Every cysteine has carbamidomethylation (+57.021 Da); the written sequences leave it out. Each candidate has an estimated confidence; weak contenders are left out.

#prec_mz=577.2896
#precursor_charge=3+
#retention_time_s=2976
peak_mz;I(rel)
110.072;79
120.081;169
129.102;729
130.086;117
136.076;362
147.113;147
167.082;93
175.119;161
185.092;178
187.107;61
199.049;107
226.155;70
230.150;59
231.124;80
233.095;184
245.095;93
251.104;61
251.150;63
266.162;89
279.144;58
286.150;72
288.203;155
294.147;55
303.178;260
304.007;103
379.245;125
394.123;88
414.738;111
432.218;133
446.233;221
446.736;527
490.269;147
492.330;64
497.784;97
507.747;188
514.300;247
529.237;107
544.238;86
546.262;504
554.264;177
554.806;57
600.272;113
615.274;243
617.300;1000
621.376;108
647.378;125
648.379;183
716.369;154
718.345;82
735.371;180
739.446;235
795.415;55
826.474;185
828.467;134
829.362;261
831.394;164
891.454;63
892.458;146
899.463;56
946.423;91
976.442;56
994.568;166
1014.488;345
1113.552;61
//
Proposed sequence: KHLLEYDDVANEQR
Confidence in the match: almost certain
Chemical formula: C74H116N22O26
Share of listed intensity explained: 40%
Bonds covered: 12 of 13
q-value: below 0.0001
Order not shown by the fragments: K1-H2
Matched peaks: 175.119 = y(1) +R, 303.178 = y(2) +Q, 432.218 = y(3) +E, 546.262 = y(4) +N, 617.300 = y(5) +A, 716.369 = y(6) +V, 831.394 = y(7) +D, 946.423 = y(8) +D, 266.162 = b(2) +KH, 379.245 = b(3) +L, 492.330 = b(4) +L, 621.376 = b(5) +E, 899.463 = b(7) +YD, 1014.488 = b(8) +D, 507.747 = b(8)^2, 1113.552 = b(9) +V, 286.150 = y(2)-NH3, 529.237 = y(4)-NH3, 600.272 = y(5)-NH3, 394.123 = internal-YDD, 110.072 = H immonium, 136.076 = Y immonium

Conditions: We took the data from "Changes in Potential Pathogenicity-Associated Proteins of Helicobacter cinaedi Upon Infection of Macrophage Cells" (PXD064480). Species: Helicobacter cinaedi CCUG 18818 = ATCC BAA-847. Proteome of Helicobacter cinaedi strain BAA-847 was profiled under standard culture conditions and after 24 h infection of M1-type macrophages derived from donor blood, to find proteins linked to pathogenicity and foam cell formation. Experimental condition: strain: ATCC BAA-847. The protease used was trypsin. The measurements were made on Q Exactive HF.